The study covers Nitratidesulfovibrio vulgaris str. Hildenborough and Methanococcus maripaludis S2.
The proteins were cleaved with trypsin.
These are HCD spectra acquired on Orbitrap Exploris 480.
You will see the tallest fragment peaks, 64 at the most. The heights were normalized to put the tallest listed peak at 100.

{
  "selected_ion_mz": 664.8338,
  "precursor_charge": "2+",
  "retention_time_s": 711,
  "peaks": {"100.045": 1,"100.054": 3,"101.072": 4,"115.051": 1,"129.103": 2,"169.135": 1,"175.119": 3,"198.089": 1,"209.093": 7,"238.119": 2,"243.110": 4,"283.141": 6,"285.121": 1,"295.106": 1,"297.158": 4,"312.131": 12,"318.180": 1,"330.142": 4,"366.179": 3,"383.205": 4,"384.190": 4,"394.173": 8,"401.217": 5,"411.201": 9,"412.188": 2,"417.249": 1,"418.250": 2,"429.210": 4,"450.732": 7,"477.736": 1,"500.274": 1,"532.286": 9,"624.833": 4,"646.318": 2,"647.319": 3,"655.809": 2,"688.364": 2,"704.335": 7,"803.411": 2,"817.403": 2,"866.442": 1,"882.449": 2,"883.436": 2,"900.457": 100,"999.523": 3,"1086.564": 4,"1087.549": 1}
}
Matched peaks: 101.072 (immonium Q), 115.051 (b2+), 175.119 (y1+), 243.110 (b3+), 312.131 (b4-H2O+), 330.142 (b4+), 401.217 (y4-NH3+), 411.201 (b5-H2O+), 412.188 (b5-NH3+), 429.210 (b5+), 450.732 (y10++), 532.286 (y6+), 647.319 (y7+), 704.335 (y8+), 803.411 (y9+), 882.449 (y10-H2O+), 883.436 (y10-NH3+), 900.457 (y10+), 999.523 (y11+), 1086.564 (y12+)
Shortlist: {"GGQSVPVGDGGGSVR": "99%"}
Mods: none | Chemical formula: C53H89N19O21 | Calculated monoisotopic mass: 1327.6480 Da | Error: +3.8 ppm | Explained intensity: 73% | Bonds covered: 9 of 14 | Organism: Methanococcus maripaludis